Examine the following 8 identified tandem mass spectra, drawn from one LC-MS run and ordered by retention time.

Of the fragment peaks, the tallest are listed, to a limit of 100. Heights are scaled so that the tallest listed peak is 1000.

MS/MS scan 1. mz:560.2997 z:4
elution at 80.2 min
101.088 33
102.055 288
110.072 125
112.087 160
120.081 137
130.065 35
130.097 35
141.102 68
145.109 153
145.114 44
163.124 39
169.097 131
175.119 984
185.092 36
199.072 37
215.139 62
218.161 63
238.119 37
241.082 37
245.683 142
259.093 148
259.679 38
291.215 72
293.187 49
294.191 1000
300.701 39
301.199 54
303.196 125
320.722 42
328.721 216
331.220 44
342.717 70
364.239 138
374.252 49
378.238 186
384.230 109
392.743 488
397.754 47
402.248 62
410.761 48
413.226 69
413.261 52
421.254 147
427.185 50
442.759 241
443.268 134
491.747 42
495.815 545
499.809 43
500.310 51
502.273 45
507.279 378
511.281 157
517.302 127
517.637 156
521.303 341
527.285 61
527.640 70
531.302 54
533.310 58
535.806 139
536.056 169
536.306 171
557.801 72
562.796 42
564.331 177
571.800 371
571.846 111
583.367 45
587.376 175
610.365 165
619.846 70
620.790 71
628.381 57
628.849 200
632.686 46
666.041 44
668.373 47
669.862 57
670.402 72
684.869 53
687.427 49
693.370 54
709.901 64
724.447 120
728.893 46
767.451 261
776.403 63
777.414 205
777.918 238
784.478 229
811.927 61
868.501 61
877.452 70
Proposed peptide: [iTRAQ4plex]-TK[iTRAQ4plex]S[Phospho]PAEEELTPSAVVRR
Match confidence: probable, 95%
Could also be: [iTRAQ4plex]-T[Phospho]K[iTRAQ4plex]SPAEEELTPSAVVRR - outside chance, 5%
Modified residues: an iTRAQ 4-plex tag on the N-terminus, an iTRAQ 4-plex tag on K2 and phosphorylation on S3
Monoisotopic mass: 2237.1660 Da
Protein match: Pleckstrin homology domain-containing family A member 6 (Plekha6, Q7TQG1)
Peak annotations for the first candidate: 102.055 is immonium E, 112.087 is immonium R-NH3, 141.102 is int PA-CO, 145.109 is intact tag, 169.097 is int PA, 175.119 is y1, 185.092 is int PS, 215.139 is int LT, 218.161 is a1, 241.082 is int EE-H2O, 259.093 is int EE, 259.679 is b2^2+, 294.191 is b3-H3PO4^2+, 300.701 is y5^2+, 331.220 is y2, 342.717 is b4-H3PO4^2+, 378.238 is b5-H3PO4^2+, 384.230 is y7-NH3^2+, 392.743 is y7^2+, 413.261 is y3-NH3, 427.185 is int PAEE, 442.759 is b6-H3PO4^2+, 443.268 is y8^2+, 491.747 is b6^2+, 499.809 is y9^2+, 500.310 is y9^2+ isotope, 507.279 is b7-H3PO4^2+, 535.806 is parent-H3PO4^4+, 536.056 is parent-H3PO4^4+ isotope, 536.306 is parent-H3PO4^4+ 2nd isotope, 564.331 is y10^2+, 571.800 is b8-H3PO4^2+, 583.367 is y5-NH3, 587.376 is b3-H3PO4, 610.365 is int PSAVVR, 619.846 is y11-H2O^2+, 620.790 is b8^2+, 628.849 is y11^2+, 670.402 is y6-NH3, 687.427 is y6, 693.370 is y12^2+, 728.893 is y13^2+, 767.451 is y7-NH3, 777.414 is y14^2+, 777.918 is y14^2+ isotope, 784.478 is y7, 811.927 is y15-H3PO4^2+, 868.501 is y8-NH3

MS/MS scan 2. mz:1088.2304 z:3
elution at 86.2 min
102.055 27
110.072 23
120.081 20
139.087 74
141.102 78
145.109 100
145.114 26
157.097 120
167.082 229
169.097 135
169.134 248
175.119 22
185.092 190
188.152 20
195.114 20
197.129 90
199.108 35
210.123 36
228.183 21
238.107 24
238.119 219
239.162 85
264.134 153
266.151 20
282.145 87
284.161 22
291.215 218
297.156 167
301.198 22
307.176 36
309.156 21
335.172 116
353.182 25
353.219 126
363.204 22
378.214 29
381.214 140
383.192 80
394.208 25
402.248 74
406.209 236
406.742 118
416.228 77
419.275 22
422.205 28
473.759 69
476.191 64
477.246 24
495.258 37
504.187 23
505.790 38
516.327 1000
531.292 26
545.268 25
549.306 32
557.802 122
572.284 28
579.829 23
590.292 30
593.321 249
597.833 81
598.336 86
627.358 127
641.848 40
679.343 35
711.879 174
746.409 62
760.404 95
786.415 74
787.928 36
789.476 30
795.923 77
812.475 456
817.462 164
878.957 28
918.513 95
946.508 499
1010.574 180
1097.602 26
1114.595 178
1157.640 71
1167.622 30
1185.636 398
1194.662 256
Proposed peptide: [iTRAQ4plex]-AAEEK[iTRAQ4plex]EPAAPAS[Phospho]PAPSPVPSPTPAQPQK[iTRAQ4plex]
Match confidence: secure, 99%
Could also be: none in contention
Modified residues: an iTRAQ 4-plex tag on the N-terminus, an iTRAQ 4-plex tag on K5, phosphorylation on S12 and an iTRAQ 4-plex tag on K28
Monoisotopic mass: 3261.6648 Da
Protein match: MAP7 domain-containing protein 1 (Map7d1, A2AJI0)
Peak annotations: 102.055 is immonium E, 141.102 is int PA-CO, 145.109 is intact tag, 157.097 is int PS-CO, 167.082 is int PS-H2O, 169.097 is int PA, 169.134 is int PV-CO, 185.092 is int PS, 188.152 is a1, 197.129 is int PV, 199.108 is int PT, 264.134 is int PSP-H2O, 266.151 is int PAP, 282.145 is int PSP, 284.161 is int SPV, 291.215 is y1, 297.156 is int PAQ, 353.182 is int PAPS, 381.214 is int PSPV, 383.192 is int PSPT, 394.208 is int PAQP, 402.248 is y2-NH3, 406.742 is y6^2+, 416.228 is b3, 419.275 is y2, 473.759 is b6^2+, 495.258 is int PTPAQ, 504.187 is int PAS[Phospho]PA, 505.790 is y8^2+, 516.327 is y3, 531.292 is int EEK[iTRAQ4plex], 545.268 is b4, 549.306 is y9^2+, 557.802 is b8^2+, 593.321 is b9^2+, 597.833 is y10^2+, 598.336 is y10^2+ isotope, 627.358 is y4-NH3, 641.848 is b10^2+, 711.879 is b12-H3PO4^2+, 760.404 is b13-H3PO4^2+, 787.928 is y14^2+, 795.923 is b14-H3PO4^2+, 812.475 is y6, 817.462 is b5, 918.513 is a6, 946.508 is b6, 1010.574 is y8, 1097.602 is y9, 1114.595 is b8, 1157.640 is a9, 1167.622 is b9-H2O, 1185.636 is b9, 1194.662 is y10

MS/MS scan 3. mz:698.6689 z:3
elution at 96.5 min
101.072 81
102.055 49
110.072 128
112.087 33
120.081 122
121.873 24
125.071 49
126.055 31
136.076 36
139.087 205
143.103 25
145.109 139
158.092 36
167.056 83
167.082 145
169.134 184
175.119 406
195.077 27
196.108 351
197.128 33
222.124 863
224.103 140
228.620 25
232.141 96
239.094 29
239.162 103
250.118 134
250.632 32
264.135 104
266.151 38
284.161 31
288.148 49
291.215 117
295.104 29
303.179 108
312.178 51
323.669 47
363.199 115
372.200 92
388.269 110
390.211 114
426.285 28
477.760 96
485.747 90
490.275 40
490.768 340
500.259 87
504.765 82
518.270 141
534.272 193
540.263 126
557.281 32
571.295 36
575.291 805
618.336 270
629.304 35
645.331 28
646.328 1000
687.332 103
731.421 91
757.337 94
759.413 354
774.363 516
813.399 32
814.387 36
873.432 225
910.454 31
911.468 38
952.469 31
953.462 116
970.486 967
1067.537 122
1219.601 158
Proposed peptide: [iTRAQ4plex]-SASQGALTS[Phospho]PPVSFNNHR
Match confidence: probable, 95%
Could also be: none in contention
Modified residues: an iTRAQ 4-plex tag on the N-terminus and phosphorylation on S9
Monoisotopic mass: 2092.9813 Da
Protein match: Rho GTPase-activating protein 21 (Arhgap21, Q6DFV3)
Peak annotations: 101.072 is immonium Q, 110.072 is immonium H, 112.087 is immonium R-NH3, 120.081 is immonium F, 145.109 is intact tag, 158.092 is y1-NH3, 169.134 is int PV-CO, 175.119 is y1, 197.128 is int PV, 232.141 is b1, 266.151 is int PVS-H2O, 284.161 is int PVS, 303.179 is b2, 312.178 is y2, 372.200 is b3-H2O, 390.211 is b3, 485.747 is y8^2+, 490.275 is a4, 500.259 is b4-H2O, 518.270 is b4, 534.272 is y9^2+, 540.263 is y4, 557.281 is b5-H2O, 575.291 is b5, 618.336 is a6, 629.304 is b6-NH3, 646.328 is b6, 687.332 is y5, 731.421 is a7, 757.337 is y6-NH3, 759.413 is b7, 774.363 is y6, 873.432 is y7, 952.469 is y8-H2O, 953.462 is y8-NH3, 970.486 is y8, 1067.537 is y9

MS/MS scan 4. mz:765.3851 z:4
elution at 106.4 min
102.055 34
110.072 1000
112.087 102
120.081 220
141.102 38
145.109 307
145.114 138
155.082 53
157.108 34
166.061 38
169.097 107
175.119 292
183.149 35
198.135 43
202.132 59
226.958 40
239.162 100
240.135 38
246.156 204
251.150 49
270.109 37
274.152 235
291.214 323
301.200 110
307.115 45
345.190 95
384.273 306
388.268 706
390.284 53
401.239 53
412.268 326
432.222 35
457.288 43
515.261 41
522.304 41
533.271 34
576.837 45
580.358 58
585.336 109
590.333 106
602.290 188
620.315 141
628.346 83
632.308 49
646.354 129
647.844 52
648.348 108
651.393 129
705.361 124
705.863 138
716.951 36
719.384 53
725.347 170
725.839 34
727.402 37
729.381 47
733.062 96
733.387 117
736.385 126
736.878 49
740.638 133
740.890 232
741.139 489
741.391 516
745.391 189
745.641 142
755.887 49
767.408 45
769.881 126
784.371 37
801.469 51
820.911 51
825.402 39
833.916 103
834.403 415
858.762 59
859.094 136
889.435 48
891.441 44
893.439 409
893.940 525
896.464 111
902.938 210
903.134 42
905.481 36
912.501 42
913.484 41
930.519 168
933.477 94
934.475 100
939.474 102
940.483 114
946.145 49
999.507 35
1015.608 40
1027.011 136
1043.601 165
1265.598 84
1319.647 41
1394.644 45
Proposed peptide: [iTRAQ4plex]-EATSLFNK[iTRAQ4plex]DDEEHLLETSRS[Phospho]PK[iTRAQ4plex]
Match confidence: probable, 90%
Could also be: [iTRAQ4plex]-EATSLFNK[iTRAQ4plex]DDEEHLLETS[Phospho]RSPK[iTRAQ4plex] - outside chance, 5%
Modified residues: an iTRAQ 4-plex tag on the N-terminus, an iTRAQ 4-plex tag on K8, phosphorylation on S20 and an iTRAQ 4-plex tag on K22
Monoisotopic mass: 3057.5021 Da
Protein match: Testis development-related protein (Tdrp, Q8C5P7)
Peak annotations for the first candidate: 102.055 is immonium E, 110.072 is immonium H, 112.087 is immonium R-NH3, 120.081 is immonium F, 145.109 is intact tag, 246.156 is a1, 251.150 is int HL, 274.152 is b1, 291.214 is y1, 345.190 is b2, 388.268 is y2, 401.239 is y6-H3PO4^2+, 457.288 is y3-H3PO4, 515.261 is b4-H2O, 522.304 is y8-H3PO4^2+, 533.271 is b4, 590.333 is b8^2+, 602.290 is b13^3+, 628.346 is b5-H2O, 646.354 is b5, 647.844 is b9^2+, 705.361 is b10^2+, 705.863 is b10^2+ isotope, 740.890 is parent-H3PO4^4+, 741.139 is parent-H3PO4^4+ isotope, 741.391 is parent-H3PO4^4+ 2nd isotope, 769.881 is b11^2+, 801.469 is y6-H3PO4, 825.402 is y12^2+, 834.403 is b12^2+, 891.441 is y14-H3PO4^2+, 893.940 is b13-H2O^2+, 902.938 is b13^2+, 930.519 is y7-H3PO4, 1043.601 is y8-H3PO4

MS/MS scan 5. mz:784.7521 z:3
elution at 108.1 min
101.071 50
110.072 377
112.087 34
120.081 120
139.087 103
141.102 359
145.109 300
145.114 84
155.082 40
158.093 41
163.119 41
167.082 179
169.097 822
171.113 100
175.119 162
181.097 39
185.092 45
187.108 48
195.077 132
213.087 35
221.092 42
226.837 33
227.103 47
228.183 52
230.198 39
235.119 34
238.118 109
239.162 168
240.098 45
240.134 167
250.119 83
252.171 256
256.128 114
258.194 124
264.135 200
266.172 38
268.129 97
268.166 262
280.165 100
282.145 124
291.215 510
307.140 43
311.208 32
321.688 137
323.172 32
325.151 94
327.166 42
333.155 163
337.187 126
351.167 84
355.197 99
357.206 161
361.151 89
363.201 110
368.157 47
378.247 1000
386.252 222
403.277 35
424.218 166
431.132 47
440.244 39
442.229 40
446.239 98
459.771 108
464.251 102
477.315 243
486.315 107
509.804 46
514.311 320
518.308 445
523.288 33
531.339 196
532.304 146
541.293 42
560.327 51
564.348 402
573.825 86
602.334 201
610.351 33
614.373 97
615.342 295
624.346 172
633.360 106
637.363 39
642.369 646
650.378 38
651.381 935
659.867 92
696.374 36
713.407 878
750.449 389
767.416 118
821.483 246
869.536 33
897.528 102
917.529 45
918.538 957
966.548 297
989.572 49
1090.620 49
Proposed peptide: [iTRAQ4plex]-LQQQAALS[Phospho]PTTAPAVSSVSK[iTRAQ4plex]
Match confidence: secure, 99%
Could also be: none in contention
Modified residues: an iTRAQ 4-plex tag on the N-terminus, phosphorylation on S8 and an iTRAQ 4-plex tag on K20
Monoisotopic mass: 2351.2341 Da
Protein match: Transcriptional repressor p66-beta (Gatad2b, Q8VHR5)
Peak annotations: 101.071 is immonium Q, 141.102 is int AP-CO, 145.109 is intact tag, 169.097 is int AP, 171.113 is int AV, 187.108 is int VS, 230.198 is a1, 239.162 is y3^2+, 240.134 is int APA, 258.194 is b1, 268.166 is int PAV, 291.215 is y1, 355.197 is int PAVS, 378.247 is y2, 386.252 is b2, 442.229 is int PAVSS, 459.771 is y8^2+, 477.315 is y3, 486.315 is a3, 514.311 is b3, 564.348 is y4, 614.373 is a4, 642.369 is b4, 651.381 is y5, 696.374 is b5-NH3, 713.407 is b5, 750.449 is y6, 767.416 is b6-NH3, 821.483 is y7, 869.536 is a7, 897.528 is b7, 918.538 is y8, 966.548 is b8-H3PO4, 989.572 is y9, 1090.620 is y10

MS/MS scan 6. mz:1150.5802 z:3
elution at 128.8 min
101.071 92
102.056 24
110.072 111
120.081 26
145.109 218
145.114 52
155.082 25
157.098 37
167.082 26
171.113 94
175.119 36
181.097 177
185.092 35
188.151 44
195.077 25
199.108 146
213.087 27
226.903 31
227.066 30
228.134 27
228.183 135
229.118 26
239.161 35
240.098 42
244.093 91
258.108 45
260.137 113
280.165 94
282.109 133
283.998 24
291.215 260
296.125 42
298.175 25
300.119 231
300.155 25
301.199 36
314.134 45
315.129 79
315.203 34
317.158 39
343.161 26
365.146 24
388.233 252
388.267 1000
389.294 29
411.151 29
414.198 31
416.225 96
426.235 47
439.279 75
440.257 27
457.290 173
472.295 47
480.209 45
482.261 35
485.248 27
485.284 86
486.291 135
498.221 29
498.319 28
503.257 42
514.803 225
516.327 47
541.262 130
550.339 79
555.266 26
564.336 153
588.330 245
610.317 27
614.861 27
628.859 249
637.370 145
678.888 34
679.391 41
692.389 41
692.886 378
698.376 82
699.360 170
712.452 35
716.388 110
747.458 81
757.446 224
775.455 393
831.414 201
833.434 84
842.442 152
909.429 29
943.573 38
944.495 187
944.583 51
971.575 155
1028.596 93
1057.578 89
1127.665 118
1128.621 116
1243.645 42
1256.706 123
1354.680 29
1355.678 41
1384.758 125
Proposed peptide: [iTRAQ4plex]-DGVSK[iTRAQ4plex]PVGVEQPSDPTVQDALLDQMS[Phospho]PK[iTRAQ4plex]
Match confidence: secure, 99%
Could also be: none in contention
Modified residues: an iTRAQ 4-plex tag on the N-terminus, an iTRAQ 4-plex tag on K5, phosphorylation on S26 and an iTRAQ 4-plex tag on K28
Monoisotopic mass: 3448.7162 Da
Protein match: Transforming acidic coiled-coil-containing protein 1 (Tacc1, Q6Y685)
Peak annotations: 101.071 is immonium Q, 102.056 is immonium E, 145.109 is intact tag, 157.098 is int GV, 167.082 is int PS-H2O, 171.113 is int PT-CO, 181.097 is int PT-H2O, 185.092 is int PS, 199.108 is int PT, 213.087 is int DP, 228.134 is int VQ, 229.118 is int VE, 240.098 is int EQ-H2O, 244.093 is int QD, 258.108 is int EQ, 260.137 is b1, 280.165 is int PTV-H2O, 282.109 is int PSD-H2O, 291.215 is y1, 296.125 is int DPT-H2O, 298.175 is int PTV, 300.119 is int PSD, 300.155 is int DAL, 314.134 is int DPT, 315.129 is int QDA, 317.158 is b2, 343.161 is int VQD, 388.233 is b5^2+, 388.267 is y2, 414.198 is int GVEQ, 416.225 is b3, 426.235 is int PTVQ, 457.290 is y3-H3PO4, 482.261 is int PVGVE, 485.248 is b4-H2O, 486.291 is b7^2+, 498.221 is int PSDPT, 503.257 is b4, 514.803 is b8^2+, 516.327 is int GVSK[iTRAQ4plex], 541.262 is int PTVQD, 555.266 is y3, 564.336 is b9^2+, 588.330 is y4-H3PO4, 610.317 is int PVGVEQ, 628.859 is b10^2+, 692.886 is b11^2+, 716.388 is y5-H3PO4, 747.458 is a5, 757.446 is b5-H2O, 775.455 is b5, 831.414 is y6-H3PO4, 833.434 is b14-H2O^2+, 842.442 is b14^2+, 944.495 is y7-H3PO4, 971.575 is b7, 1028.596 is b8, 1057.578 is y8-H3PO4, 1127.665 is b9, 1128.621 is y9-H3PO4, 1243.645 is y10-H3PO4, 1256.706 is b10, 1384.758 is b11

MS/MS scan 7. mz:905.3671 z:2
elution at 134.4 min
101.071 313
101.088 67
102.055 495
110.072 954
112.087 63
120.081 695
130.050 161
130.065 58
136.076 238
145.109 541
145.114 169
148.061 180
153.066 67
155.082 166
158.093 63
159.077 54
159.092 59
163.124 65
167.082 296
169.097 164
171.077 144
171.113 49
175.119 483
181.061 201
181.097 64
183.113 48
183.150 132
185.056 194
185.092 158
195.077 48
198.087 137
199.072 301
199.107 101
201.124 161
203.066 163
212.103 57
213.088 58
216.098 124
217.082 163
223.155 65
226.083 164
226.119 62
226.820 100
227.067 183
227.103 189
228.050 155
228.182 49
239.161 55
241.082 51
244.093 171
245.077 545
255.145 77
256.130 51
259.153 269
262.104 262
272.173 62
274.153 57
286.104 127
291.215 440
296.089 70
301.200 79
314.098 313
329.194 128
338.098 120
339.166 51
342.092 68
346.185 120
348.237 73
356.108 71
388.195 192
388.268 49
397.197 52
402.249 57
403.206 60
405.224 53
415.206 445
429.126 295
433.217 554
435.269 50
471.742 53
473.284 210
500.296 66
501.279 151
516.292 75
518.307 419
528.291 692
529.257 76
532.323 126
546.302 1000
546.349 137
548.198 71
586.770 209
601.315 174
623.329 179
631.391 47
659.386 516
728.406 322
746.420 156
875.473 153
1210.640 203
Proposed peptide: [iTRAQ4plex]-NSSLLSFDS[Phospho]EDENE
Match confidence: probable, 90%
Could also be: [iTRAQ4plex]-NSSLLS[Phospho]FDSEDENE - outside chance, 5%
Modified residues: an iTRAQ 4-plex tag on the N-terminus and phosphorylation on S9
Monoisotopic mass: 1808.7111 Da
Peak annotations for the first candidate: 102.055 is immonium E, 120.081 is immonium F, 130.050 is y1-H2O, 145.109 is intact tag, 148.061 is y1, 244.093 is y2-H2O, 245.077 is y2-NH3, 259.153 is b1, 262.104 is y2, 346.185 is b2, 405.224 is a3, 415.206 is b3-H2O, 433.217 is b3, 518.307 is a4, 528.291 is b4-H2O, 546.302 is b4, 631.391 is a5, 659.386 is b5, 728.406 is b6-H2O, 746.420 is b6, 875.473 is b7-H2O

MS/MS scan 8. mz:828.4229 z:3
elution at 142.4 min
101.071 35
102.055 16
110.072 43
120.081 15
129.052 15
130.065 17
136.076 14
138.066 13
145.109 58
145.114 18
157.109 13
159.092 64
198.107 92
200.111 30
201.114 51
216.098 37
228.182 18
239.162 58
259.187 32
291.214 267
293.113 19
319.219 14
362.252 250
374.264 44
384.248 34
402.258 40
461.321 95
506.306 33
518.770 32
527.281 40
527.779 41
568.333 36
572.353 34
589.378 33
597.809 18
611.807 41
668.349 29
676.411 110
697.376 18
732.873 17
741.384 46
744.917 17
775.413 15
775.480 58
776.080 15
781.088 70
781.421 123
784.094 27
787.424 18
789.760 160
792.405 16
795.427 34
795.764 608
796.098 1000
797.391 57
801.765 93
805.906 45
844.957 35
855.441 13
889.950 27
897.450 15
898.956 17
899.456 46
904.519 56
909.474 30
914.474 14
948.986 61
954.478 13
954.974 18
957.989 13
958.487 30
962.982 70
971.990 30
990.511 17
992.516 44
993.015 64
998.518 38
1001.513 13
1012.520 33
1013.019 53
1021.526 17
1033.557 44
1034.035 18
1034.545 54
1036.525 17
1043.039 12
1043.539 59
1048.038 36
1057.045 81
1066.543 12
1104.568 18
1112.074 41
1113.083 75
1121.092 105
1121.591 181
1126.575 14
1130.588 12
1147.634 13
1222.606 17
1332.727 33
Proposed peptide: [iTRAQ4plex]-RTPS[Phospho]EAERWLEEVSQVAK[iTRAQ4plex]
Match confidence: probable, 90%
Could also be: [iTRAQ4plex]-RT[Phospho]PSEAERWLEEVSQVAK[iTRAQ4plex] - outside chance, 10%
Modified residues: an iTRAQ 4-plex tag on the N-terminus, phosphorylation on S4 and an iTRAQ 4-plex tag on K18
Monoisotopic mass: 2482.2461 Da
Protein match: Numb-like protein (Numbl, O08919)
Peak annotations for the first candidate: 101.071 is immonium Q, 102.055 is immonium E, 145.109 is intact tag, 159.092 is immonium W, 291.214 is y1, 362.252 is y2, 374.264 is a2, 384.248 is b2-H2O, 402.258 is b2, 461.321 is y3, 527.281 is b8-H3PO4^2+, 527.779 is b8-H3PO4^2+ isotope, 568.333 is b4-H3PO4, 572.353 is y4-NH3, 589.378 is y4, 676.411 is y5, 697.376 is b5-H3PO4, 741.384 is b11-H3PO4^2+, 744.917 is y11^2+, 775.480 is y6, 795.764 is parent-H3PO4^3+, 796.098 is parent-H3PO4^3+ isotope, 805.906 is b12-H3PO4^2+, 844.957 is y13^2+, 855.441 is b13-H3PO4^2+, 897.450 is b7-H3PO4, 898.956 is b14-H3PO4^2+, 904.519 is y7, 909.474 is y14^2+, 962.982 is b15-H3PO4^2+, 992.516 is y16-H3PO4^2+, 993.015 is y16-H3PO4^2+ isotope, 1012.520 is b16-H3PO4^2+, 1013.019 is b16-H3PO4^2+ isotope, 1033.557 is y8, 1043.039 is y17-H3PO4^2+, 1048.038 is b17-H3PO4^2+, 1332.727 is y10

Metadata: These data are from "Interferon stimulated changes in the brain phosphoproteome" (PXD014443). The sample was taken from Mus musculus. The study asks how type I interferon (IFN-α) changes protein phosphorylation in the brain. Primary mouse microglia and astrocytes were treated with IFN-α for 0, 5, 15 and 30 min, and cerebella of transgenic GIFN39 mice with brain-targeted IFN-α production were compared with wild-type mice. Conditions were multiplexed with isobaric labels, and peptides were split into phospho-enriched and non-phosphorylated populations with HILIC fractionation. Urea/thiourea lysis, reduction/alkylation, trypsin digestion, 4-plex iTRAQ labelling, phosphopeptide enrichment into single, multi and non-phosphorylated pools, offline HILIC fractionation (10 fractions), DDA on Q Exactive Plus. Sample details: material: primary astrocytes; extract: singly phosphorylated peptides; fraction: 2. Proteolytic enzyme: trypsin.